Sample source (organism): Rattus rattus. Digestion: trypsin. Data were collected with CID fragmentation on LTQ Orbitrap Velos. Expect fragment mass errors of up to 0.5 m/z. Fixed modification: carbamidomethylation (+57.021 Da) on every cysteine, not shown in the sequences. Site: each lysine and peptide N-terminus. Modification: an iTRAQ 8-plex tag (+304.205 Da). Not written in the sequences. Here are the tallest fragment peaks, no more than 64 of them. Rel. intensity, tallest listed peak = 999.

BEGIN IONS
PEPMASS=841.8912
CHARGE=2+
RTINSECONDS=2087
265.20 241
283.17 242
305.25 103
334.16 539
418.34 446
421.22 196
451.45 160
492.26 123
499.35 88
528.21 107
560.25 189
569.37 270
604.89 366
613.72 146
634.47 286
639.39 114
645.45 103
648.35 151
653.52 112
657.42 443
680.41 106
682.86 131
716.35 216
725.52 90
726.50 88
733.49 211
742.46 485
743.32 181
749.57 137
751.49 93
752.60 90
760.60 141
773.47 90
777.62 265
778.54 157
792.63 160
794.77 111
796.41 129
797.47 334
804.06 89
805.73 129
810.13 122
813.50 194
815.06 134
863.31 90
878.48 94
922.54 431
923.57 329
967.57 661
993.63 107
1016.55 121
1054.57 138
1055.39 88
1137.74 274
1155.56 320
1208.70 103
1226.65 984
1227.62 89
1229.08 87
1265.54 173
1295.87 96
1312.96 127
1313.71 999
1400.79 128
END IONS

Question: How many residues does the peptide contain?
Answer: 13 residues in total.

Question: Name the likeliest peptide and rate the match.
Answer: LSEDAM(+15.99)STASSTY, probability 99%

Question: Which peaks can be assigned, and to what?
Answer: y2-H2O at 265.20 | y2 at 283.17 | b1 at 418.34 | y5 at 528.21 | b3 at 634.47 | y7 at 716.35 | b4 at 749.57 | y8 at 863.31 | b6 at 967.57 | b7 at 1054.57 | b7+i at 1055.39 | b8 at 1155.56 | b9-H2O at 1208.70 | b9 at 1226.65 | b9+i at 1227.62 | y12 at 1265.54 | b10 at 1313.71 | b11 at 1400.79

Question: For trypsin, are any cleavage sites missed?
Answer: No, none.

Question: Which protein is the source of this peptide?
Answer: Serine/threonine-protein phosphatase 4 regulatory subunit 1 (Ppp4r1, Q8VI02, Rattus norvegicus), residues 939 to 951.